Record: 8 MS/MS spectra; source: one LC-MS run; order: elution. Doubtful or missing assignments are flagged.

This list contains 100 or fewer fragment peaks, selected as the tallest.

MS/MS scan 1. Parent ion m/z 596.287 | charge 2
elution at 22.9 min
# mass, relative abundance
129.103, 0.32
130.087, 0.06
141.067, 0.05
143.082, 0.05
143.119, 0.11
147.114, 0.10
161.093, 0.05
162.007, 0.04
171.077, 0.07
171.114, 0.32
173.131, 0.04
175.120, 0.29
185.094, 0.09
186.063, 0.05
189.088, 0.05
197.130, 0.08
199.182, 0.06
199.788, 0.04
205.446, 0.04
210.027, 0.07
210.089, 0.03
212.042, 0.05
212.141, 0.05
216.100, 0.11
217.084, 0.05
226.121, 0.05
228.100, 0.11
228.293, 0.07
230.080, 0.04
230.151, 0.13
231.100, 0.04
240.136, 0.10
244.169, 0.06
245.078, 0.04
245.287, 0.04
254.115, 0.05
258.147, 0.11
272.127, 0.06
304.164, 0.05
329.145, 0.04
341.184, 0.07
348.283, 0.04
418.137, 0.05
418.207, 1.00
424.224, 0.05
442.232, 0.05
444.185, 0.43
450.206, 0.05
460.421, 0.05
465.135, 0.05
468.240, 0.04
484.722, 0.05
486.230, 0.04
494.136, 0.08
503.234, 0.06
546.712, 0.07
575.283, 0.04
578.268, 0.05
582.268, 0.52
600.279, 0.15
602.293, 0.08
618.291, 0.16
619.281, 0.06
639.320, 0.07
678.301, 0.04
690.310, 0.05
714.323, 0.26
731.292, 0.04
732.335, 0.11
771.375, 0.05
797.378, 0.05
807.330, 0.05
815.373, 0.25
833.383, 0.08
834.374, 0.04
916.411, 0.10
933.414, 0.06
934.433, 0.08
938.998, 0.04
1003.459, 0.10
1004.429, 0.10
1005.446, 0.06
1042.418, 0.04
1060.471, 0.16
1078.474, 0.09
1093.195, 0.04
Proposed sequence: LGSTTNP(+15.99)SNER
Est. probability: 0.70
Runners-up: anything else, probability 0.30
Assigned peaks:
* 143.119 = a2
* 161.093 = ST-CO internal
* 171.077 = ST-H2O internal
* 171.114 = b2
* 175.120 = y1
* 189.088 = ST internal
* 216.100 = TN internal
* 228.100 = NP(+15.99) internal
* 230.151 = a3
* 240.136 = b3-H2O
* 258.147 = b3
* 304.164 = y2
* 341.184 = b4-H2O
* 418.207 = y3
* 442.232 = b5-H2O
* 600.279 = y5-H2O
* 618.291 = y5
* 714.323 = y6-H2O
* 732.335 = y6
* 815.373 = y7-H2O
* 833.383 = y7
* 916.411 = y8-H2O
* 934.433 = y8
* 1003.459 = y9-H2O
* 1004.429 = y9-NH3
* 1060.471 = y10-H2O
* 1078.474 = y10

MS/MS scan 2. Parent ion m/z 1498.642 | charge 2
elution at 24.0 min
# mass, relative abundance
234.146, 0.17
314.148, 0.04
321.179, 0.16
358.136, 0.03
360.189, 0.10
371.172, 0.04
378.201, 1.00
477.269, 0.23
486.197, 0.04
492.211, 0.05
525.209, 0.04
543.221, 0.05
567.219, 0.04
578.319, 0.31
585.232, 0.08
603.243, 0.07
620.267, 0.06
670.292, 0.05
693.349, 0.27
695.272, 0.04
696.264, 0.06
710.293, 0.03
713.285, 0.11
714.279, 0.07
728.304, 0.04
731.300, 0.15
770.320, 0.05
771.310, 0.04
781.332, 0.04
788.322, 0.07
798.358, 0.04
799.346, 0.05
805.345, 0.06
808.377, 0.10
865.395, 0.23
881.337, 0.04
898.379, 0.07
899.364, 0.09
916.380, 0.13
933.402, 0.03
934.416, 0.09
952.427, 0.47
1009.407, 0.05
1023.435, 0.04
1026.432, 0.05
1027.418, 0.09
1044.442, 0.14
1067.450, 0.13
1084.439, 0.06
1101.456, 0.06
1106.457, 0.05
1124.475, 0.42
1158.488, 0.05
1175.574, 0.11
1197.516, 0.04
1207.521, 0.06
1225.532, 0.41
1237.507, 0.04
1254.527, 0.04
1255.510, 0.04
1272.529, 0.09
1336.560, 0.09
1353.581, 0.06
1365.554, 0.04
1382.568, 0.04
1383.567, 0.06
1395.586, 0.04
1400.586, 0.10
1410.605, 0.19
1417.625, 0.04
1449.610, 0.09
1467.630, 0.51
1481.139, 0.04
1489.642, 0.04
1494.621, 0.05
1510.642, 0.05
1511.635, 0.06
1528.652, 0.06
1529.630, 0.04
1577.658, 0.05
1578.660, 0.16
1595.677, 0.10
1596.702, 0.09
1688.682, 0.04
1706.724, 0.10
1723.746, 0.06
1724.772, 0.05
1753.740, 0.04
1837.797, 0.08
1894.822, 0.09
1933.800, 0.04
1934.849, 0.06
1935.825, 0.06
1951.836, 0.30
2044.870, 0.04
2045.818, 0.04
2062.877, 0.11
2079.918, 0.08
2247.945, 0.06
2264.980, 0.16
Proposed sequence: TSGN(+0.98)GGQQGQQGGNQQGGQTGDSGDDTVGSSK selected as M+1
Est. probability: 0.85
Runners-up: anything else, probability 0.15
Assigned peaks:
* 234.146 = y2
* 314.148 = GQQ internal
* 321.179 = y3
* 358.136 = N(+0.98)GGQ internal
* 360.189 = y4-H2O
* 371.172 = NQQ internal
* 378.201 = y4
* 477.269 = y5
* 578.319 = y6
* 585.232 = b7-H2O
* 603.243 = b7
* 693.349 = y7
* 713.285 = b8-H2O
* 714.279 = b8-NH3
* 731.300 = b8
* 770.320 = b9-H2O
* 788.322 = b9
* 798.358 = y17++
* 808.377 = y8
* 865.395 = y9
* 898.379 = b10-H2O
* 899.364 = b10-NH3
* 916.380 = b10
* 934.416 = y10-H2O
* 952.427 = y10
* 1026.432 = b11-H2O
* 1027.418 = b11-NH3
* 1044.442 = b11
* 1067.450 = y11
* 1084.439 = b12-NH3
* 1101.456 = b12
* 1106.457 = y12-H2O
* 1124.475 = y12
* 1158.488 = b13
* 1207.521 = y13-H2O
* 1225.532 = y13
* 1254.527 = b14-H2O
* 1255.510 = b14-NH3
* 1272.529 = b14
* 1336.560 = y14-NH3
* 1353.581 = y14
* 1382.568 = b15-H2O
* 1383.567 = b15-NH3
* 1395.586 = y30-NH3++
* 1400.586 = b15
* 1410.605 = y15
* 1449.610 = y16-H2O
* 1467.630 = y16
* 1489.642 = prec-NH3++
* 1510.642 = b16-H2O
* 1511.635 = b16-NH3
* 1528.652 = b16
* 1577.658 = y17-H2O
* 1578.660 = y17-NH3
* 1595.677 = y17
* 1706.724 = y18-NH3
* 1723.746 = y18
* 1753.740 = b19-NH3
* 1837.797 = y19
* 1894.822 = y20
* 1933.800 = y21-H2O
* 1951.836 = y21
* 2062.877 = y22-NH3
* 2079.918 = y22
* 2247.945 = y24-NH3
* 2264.980 = y24

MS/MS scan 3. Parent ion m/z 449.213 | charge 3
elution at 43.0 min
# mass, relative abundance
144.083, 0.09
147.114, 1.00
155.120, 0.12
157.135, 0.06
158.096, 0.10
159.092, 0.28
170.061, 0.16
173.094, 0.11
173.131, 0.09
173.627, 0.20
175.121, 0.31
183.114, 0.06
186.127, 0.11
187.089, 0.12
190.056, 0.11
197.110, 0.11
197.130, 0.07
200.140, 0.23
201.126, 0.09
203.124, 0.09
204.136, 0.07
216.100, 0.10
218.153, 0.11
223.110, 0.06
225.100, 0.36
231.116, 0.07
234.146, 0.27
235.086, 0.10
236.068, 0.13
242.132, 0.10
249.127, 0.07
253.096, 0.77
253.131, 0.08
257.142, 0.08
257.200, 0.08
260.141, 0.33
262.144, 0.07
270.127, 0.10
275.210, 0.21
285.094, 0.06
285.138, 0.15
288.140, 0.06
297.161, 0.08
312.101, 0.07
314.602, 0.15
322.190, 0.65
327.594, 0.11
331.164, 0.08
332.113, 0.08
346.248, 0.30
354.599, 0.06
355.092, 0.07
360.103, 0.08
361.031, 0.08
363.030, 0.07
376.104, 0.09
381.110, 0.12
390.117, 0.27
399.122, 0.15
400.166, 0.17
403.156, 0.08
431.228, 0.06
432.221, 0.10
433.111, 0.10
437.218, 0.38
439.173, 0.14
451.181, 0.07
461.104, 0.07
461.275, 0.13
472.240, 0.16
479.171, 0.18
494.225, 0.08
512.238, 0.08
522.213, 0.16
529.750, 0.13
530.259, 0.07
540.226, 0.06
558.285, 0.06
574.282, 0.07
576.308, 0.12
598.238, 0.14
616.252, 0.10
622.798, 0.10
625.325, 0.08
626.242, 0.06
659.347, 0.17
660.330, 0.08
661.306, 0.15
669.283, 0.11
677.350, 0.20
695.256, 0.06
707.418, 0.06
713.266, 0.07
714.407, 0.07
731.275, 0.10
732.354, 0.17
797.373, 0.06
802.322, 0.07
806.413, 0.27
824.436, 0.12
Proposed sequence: TWDHFT(-18.01)DDAKK
Est. probability: 0.50
Runners-up: TWDHFTD(-18.01)DAKK, probability 0.30; anything else, probability 0.20
Assigned peaks for the first candidate:
* 147.114 = y1
* 159.092 = immonium W
* 173.627 = y3++
* 257.200 = y2-H2O
* 260.141 = a2
* 270.127 = b2-H2O
* 275.210 = y2
* 288.140 = b2
* 346.248 = y3
* 400.166 = DHF internal
* 439.173 = WDH internal
* 461.275 = y4
* 472.240 = y8++
* 522.213 = b4-H2O
* 529.750 = y9++
* 540.226 = b4
* 558.285 = y5-H2O
* 576.308 = y5
* 622.798 = y10++
* 659.347 = y6
* 669.283 = b5-H2O
* 806.413 = y7

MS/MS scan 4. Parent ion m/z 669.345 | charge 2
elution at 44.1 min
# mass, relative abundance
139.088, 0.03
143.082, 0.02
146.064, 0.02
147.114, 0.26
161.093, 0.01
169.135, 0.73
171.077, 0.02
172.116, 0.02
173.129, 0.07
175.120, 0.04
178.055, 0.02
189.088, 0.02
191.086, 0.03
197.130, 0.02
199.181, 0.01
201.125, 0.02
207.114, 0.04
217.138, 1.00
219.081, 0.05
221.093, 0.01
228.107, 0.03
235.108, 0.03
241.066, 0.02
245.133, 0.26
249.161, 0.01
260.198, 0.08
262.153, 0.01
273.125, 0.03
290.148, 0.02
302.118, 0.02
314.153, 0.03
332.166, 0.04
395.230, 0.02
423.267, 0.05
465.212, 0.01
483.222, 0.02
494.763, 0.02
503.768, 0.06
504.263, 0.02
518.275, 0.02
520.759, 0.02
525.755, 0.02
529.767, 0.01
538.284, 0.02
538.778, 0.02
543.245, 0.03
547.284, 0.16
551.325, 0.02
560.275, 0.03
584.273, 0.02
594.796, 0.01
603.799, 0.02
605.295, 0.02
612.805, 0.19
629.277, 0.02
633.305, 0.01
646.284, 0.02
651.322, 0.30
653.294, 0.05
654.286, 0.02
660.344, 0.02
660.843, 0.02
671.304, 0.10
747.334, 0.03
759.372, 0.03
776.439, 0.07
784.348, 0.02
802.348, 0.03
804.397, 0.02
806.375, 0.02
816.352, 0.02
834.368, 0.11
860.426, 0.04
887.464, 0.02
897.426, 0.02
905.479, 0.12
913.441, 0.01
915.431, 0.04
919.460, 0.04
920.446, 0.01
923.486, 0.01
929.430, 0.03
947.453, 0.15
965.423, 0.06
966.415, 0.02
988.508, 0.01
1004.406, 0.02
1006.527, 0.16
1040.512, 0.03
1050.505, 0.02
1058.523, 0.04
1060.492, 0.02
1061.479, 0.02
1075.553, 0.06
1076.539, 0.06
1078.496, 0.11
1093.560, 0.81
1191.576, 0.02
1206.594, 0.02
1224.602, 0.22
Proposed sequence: IMSTED(-18.01)KQYLK
Est. probability: 0.80
Runners-up: anything else, probability 0.20
Assigned peaks:
* 147.114 = y1
* 161.093 = ST-CO internal
* 171.077 = ST-H2O internal
* 189.088 = ST internal
* 191.086 = MS-CO internal
* 217.138 = a2
* 219.081 = MS internal
* 245.133 = b2
* 260.198 = y2
* 314.153 = b3-H2O
* 332.166 = b3
* 423.267 = y3
* 483.222 = ED(-18.01)KQ internal
* 494.763 = y8-H2O++
* 503.768 = y8++
* 538.284 = y9-H2O++
* 547.284 = y9++
* 551.325 = y4
* 603.799 = y10-H2O++
* 612.805 = y10++
* 660.344 = prec-H2O++
* 660.843 = prec-H2O++ isotope
* 776.439 = y6
* 887.464 = y7-H2O
* 897.426 = b8-H2O
* 905.479 = y7
* 915.431 = b8
* 988.508 = y8-H2O
* 1006.527 = y8
* 1050.505 = a9
* 1060.492 = b9-H2O
* 1075.553 = y9-H2O
* 1076.539 = y9-NH3
* 1078.496 = b9
* 1093.560 = y9
* 1191.576 = b10
* 1206.594 = y10-H2O
* 1224.602 = y10

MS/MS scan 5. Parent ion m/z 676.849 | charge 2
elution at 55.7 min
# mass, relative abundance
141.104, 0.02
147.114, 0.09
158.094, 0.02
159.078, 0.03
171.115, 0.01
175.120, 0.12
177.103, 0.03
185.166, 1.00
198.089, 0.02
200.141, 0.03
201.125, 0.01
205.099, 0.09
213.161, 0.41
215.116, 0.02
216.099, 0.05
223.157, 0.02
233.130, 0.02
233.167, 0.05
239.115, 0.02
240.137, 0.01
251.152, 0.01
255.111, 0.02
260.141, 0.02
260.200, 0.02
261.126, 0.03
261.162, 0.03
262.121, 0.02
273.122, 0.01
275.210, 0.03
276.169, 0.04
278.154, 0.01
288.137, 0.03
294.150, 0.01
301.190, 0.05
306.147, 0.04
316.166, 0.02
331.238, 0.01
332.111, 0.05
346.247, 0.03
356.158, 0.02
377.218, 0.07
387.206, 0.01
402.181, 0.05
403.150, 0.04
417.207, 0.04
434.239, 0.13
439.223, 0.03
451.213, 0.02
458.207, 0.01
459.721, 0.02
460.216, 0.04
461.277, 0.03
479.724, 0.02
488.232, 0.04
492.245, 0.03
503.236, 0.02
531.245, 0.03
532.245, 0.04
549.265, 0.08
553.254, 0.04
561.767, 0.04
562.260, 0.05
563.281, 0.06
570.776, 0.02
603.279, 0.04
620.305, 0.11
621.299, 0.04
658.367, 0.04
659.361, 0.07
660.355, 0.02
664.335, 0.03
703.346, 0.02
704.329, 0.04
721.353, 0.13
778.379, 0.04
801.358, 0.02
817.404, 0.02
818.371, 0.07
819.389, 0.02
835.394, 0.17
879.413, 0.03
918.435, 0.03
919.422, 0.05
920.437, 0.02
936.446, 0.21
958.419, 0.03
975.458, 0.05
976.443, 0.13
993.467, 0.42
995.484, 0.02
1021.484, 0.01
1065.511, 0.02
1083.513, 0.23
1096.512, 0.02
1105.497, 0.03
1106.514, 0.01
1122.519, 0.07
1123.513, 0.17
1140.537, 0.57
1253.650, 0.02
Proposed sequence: VIFGTNTAD(+57.02)TTR
Est. probability: 0.65
Runners-up: anything else, probability 0.35
Assigned peaks:
* 158.094 = y1-NH3
* 159.078 = GT internal
* 175.120 = y1
* 177.103 = FG-CO internal
* 185.166 = a2
* 198.089 = TN-H2O internal
* 205.099 = FG internal
* 213.161 = b2
* 216.099 = TN internal
* 233.167 = IF-CO internal
* 255.111 = GTN-H2O internal
* 261.162 = IF internal
* 273.122 = GTN internal
* 276.169 = y2
* 288.137 = FGT-H2O internal
* 306.147 = FGT internal
* 377.218 = y3
* 459.721 = y8-H2O++
* 460.216 = y8-NH3++
* 488.232 = y9-H2O++
* 532.245 = y4-NH3
* 549.265 = y4
* 561.767 = y10-H2O++
* 562.260 = y10-NH3++
* 570.776 = y10++
* 603.279 = y5-NH3
* 620.305 = y5
* 703.346 = y6-H2O
* 704.329 = y6-NH3
* 721.353 = y6
* 818.371 = y7-NH3
* 835.394 = y7
* 918.435 = y8-H2O
* 919.422 = y8-NH3
* 936.446 = y8
* 975.458 = y9-H2O
* 976.443 = y9-NH3
* 993.467 = y9
* 1122.519 = y10-H2O
* 1123.513 = y10-NH3
* 1140.537 = y10

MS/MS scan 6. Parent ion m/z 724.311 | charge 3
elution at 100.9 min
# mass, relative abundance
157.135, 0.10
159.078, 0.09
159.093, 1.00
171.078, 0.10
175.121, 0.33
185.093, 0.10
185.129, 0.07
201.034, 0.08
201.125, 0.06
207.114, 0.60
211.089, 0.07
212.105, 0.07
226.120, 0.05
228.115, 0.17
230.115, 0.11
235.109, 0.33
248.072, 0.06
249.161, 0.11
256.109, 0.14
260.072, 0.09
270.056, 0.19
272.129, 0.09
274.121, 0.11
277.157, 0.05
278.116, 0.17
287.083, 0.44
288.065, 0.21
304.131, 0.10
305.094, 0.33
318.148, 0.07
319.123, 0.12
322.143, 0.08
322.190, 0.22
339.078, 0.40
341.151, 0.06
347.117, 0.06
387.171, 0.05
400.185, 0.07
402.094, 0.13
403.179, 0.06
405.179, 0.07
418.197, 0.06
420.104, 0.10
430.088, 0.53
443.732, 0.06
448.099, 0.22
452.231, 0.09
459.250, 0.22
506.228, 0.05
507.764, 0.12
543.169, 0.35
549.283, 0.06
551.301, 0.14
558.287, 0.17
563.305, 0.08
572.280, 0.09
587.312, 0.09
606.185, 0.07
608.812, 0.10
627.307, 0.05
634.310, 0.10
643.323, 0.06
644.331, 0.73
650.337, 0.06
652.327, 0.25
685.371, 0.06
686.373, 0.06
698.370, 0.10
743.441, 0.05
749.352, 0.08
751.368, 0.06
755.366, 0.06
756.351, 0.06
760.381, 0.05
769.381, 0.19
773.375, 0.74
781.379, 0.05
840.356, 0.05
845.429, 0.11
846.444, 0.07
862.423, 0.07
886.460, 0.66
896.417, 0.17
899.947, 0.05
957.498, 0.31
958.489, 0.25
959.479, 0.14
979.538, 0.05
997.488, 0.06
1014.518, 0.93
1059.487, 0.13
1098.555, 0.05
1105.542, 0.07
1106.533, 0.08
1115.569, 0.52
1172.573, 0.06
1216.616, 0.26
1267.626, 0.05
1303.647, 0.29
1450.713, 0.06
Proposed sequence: C(+39.99)GSC(+57.02)WSFSTTGALEGQHFR
Est. probability: 0.75
Runners-up: anything else, probability 0.25
Assigned peaks:
* 157.135 = AL-CO internal
* 159.078 = TG internal
* 159.093 = immonium W
* 175.121 = y1
* 185.129 = AL internal
* 201.034 = b2
* 207.114 = SF-CO internal
* 212.105 = TGA-H2O internal
* 230.115 = TGA internal
* 235.109 = SF internal
* 248.072 = SC(+57.02) internal
* 256.109 = WS-H2O internal
* 260.072 = a3
* 270.056 = b3-H2O
* 274.121 = WS internal
* 287.083 = GSC(+57.02)-H2O internal
* 288.065 = b3
* 304.131 = SFS-H2O internal
* 305.094 = GSC(+57.02) internal
* 322.143 = SFS internal
* 322.190 = y2
* 420.104 = a4
* 430.088 = b4-H2O
* 443.732 = y7++
* 448.099 = b4
* 459.250 = y3
* 507.764 = y9++
* 549.283 = y10-H2O++
* 558.287 = y10++
* 587.312 = y4
* 608.812 = y11++
* 627.307 = y5-NH3
* 643.323 = y12-H2O++
* 644.331 = y5
* 652.327 = y12++
* 755.366 = y6-H2O
* 756.351 = y6-NH3
* 760.381 = y14-H2O++
* 769.381 = y14++
* 773.375 = y6
* 862.423 = y15++
* 886.460 = y7
* 957.498 = y8
* 997.488 = y9-NH3
* 1014.518 = y9
* 1115.569 = y10
* 1216.616 = y11
* 1303.647 = y12
* 1450.713 = y13

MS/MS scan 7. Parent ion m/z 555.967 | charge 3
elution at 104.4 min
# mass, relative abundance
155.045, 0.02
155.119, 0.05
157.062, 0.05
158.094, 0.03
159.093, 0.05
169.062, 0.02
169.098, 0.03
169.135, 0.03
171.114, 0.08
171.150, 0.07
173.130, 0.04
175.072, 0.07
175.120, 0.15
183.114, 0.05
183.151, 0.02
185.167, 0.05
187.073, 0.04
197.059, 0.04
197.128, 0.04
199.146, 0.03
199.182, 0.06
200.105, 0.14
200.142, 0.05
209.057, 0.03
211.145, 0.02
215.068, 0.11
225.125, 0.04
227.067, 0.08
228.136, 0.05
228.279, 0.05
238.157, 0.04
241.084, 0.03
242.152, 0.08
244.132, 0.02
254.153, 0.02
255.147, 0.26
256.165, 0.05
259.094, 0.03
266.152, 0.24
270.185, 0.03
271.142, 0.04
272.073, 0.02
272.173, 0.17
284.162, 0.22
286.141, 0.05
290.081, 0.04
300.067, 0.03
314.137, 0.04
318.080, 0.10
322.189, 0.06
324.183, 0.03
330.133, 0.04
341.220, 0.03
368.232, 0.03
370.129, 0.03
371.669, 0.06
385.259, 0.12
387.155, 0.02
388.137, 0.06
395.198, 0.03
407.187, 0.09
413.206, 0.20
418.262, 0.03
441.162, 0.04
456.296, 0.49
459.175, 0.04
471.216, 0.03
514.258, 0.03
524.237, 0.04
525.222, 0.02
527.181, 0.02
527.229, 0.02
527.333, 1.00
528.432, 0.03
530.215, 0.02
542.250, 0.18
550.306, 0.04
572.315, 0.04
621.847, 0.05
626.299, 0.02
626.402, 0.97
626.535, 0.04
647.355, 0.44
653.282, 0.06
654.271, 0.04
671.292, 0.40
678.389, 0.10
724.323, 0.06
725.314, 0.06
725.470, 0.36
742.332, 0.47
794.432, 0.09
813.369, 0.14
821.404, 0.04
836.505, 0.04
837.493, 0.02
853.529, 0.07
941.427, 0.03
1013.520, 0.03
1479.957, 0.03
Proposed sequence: (+42.01)-IQEEEAAQVVAALPR
Est. probability: 0.85
Runners-up: anything else, probability 0.15
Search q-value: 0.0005
Species: Bombyx mori
Assigned peaks:
* 158.094 = y1-NH3
* 171.114 = VA internal
* 171.150 = VV-CO internal
* 175.120 = y1
* 183.151 = LP-CO internal
* 199.146 = VV internal
* 200.105 = AQ internal
* 200.142 = QV-CO internal
* 211.145 = LP internal
* 228.136 = QV internal
* 241.084 = EE-H2O internal
* 242.152 = VAA internal
* 255.147 = y2-NH3
* 256.165 = a2
* 259.094 = EE internal
* 266.152 = b2-H2O
* 270.185 = VVA internal
* 271.142 = AAQ internal
* 272.173 = y2
* 284.162 = b2
* 330.133 = EEA internal
* 341.220 = VVAA internal
* 368.232 = y3-NH3
* 370.129 = EEE-H2O internal
* 385.259 = y3
* 387.155 = QEE internal
* 388.137 = EEE internal
* 395.198 = b3-H2O
* 413.206 = b3
* 456.296 = y4
* 459.175 = EEEA internal
* 524.237 = b4-H2O
* 525.222 = b4-NH3
* 527.333 = y5
* 542.250 = b4
* 626.402 = y6
* 653.282 = b5-H2O
* 654.271 = b5-NH3
* 671.292 = b5
* 724.323 = b6-H2O
* 725.470 = y7
* 742.332 = b6
* 813.369 = b7
* 836.505 = y8-NH3
* 853.529 = y8
* 941.427 = b8

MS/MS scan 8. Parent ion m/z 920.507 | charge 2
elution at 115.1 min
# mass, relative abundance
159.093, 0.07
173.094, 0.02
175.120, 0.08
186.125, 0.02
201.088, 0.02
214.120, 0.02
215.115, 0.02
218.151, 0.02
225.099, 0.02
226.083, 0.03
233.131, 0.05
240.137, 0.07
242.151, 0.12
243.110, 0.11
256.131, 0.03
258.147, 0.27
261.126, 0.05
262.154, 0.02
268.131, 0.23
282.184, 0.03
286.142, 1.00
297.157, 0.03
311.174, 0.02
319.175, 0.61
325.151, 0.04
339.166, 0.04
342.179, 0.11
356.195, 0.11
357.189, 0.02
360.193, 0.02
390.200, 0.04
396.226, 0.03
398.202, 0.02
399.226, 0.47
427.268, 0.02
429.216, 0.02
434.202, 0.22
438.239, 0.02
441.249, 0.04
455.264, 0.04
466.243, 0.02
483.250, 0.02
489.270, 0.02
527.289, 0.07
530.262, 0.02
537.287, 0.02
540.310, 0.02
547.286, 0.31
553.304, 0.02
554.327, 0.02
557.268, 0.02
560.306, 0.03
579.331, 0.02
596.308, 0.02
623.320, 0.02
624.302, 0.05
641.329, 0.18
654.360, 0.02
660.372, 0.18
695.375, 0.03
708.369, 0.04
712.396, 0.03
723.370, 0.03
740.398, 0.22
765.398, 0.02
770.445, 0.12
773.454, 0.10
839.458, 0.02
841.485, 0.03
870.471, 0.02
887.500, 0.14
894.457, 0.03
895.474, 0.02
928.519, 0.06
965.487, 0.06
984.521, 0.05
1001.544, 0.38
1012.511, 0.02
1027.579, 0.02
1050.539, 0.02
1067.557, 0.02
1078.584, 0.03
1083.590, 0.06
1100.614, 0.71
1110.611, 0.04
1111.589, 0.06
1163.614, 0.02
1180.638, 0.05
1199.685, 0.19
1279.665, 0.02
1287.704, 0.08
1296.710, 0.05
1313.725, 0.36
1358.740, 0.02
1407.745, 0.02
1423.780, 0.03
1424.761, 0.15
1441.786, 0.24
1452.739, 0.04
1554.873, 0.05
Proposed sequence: (+27.99)-GSIIQNVVNNLIIDGSR
Est. probability: 0.60
Runners-up: GS(+27.99)IIQNVVNNLIIDGSR, probability 0.25; anything else, probability 0.15
Assigned peaks for the first candidate:
* 175.120 = y1
* 186.125 = NV-CO internal
* 214.120 = NV internal
* 215.115 = QN-CO internal
* 242.151 = IQ internal
* 243.110 = QN internal
* 258.147 = a3
* 262.154 = y2
* 268.131 = b3-H2O
* 286.142 = b3
* 319.175 = y3
* 342.179 = QNV internal
* 356.195 = IQN internal
* 399.226 = b4
* 434.202 = y4
* 441.249 = QNVV internal
* 455.264 = IQNV internal
* 527.289 = b5
* 530.262 = y5-NH3
* 547.286 = y5
* 623.320 = b6-H2O
* 624.302 = b6-NH3
* 641.329 = b6
* 660.372 = y6
* 712.396 = y13-H2O++
* 723.370 = b7-NH3
* 740.398 = b7
* 773.454 = y7
* 870.471 = y8-NH3
* 887.500 = y8
* 984.521 = y9-NH3
* 1001.544 = y9
* 1067.557 = b10
* 1083.590 = y10-NH3
* 1100.614 = y10
* 1163.614 = b11-NH3
* 1180.638 = b11
* 1199.685 = y11
* 1296.710 = y12-NH3
* 1313.725 = y12
* 1423.780 = y13-H2O
* 1424.761 = y13-NH3
* 1441.786 = y13
* 1554.873 = y14

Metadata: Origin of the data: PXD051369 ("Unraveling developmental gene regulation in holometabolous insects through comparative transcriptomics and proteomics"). The sample was prepared from Bombyx mori. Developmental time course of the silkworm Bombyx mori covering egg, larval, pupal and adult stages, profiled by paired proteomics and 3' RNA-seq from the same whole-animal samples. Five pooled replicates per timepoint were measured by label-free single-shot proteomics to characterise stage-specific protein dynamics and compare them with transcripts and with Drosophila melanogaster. Experimental condition: material: whole animal; time: egg, freshly laid (white); stage: egg. Protease for the digest: trypsin. Mass spectrometer: Orbitrap Exploris 480. Fragmentation method: HCD.